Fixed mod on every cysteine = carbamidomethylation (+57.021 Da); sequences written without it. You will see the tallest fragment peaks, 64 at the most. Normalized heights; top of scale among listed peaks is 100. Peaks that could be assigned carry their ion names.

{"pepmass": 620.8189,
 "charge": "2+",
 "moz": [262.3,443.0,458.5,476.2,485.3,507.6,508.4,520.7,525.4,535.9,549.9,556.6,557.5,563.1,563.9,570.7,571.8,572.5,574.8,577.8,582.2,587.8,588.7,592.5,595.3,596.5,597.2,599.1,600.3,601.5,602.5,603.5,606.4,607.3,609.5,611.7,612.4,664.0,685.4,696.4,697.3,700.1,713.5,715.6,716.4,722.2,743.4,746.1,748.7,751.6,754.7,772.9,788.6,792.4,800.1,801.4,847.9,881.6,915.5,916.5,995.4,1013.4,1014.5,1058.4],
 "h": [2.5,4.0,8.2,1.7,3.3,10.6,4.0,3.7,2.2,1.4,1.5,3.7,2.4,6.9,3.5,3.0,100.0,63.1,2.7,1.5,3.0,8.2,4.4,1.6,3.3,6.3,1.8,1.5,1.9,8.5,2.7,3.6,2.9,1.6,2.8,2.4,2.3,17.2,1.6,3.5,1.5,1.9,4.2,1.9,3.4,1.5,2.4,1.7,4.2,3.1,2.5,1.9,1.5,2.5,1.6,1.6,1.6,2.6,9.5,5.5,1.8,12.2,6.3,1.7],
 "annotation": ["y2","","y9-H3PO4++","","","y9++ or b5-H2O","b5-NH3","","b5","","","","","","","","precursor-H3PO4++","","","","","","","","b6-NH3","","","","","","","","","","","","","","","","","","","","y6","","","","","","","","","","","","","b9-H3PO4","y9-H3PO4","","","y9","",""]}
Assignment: KVPSLSS[Phospho]LSSR, tentative; or KVPSLSSLS[Phospho]SR, tentative; or KVPSLSSLSS[Phospho]R, doubtful
The fragments leave the site open.
Measured neutral mass: 1239.623 Da

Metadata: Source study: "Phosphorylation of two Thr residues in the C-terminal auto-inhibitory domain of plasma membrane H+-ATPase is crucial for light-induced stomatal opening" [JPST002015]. The sample comes from Arabidopsis thaliana. Experimental condition: material: guard cell protoplasts; extract: phosphopeptides (HAMMOC enrichment). enzyme=trypsin. The peptides were measured on LTQ Orbitrap. The fragment scans are low resolution (about ±0.5 m/z).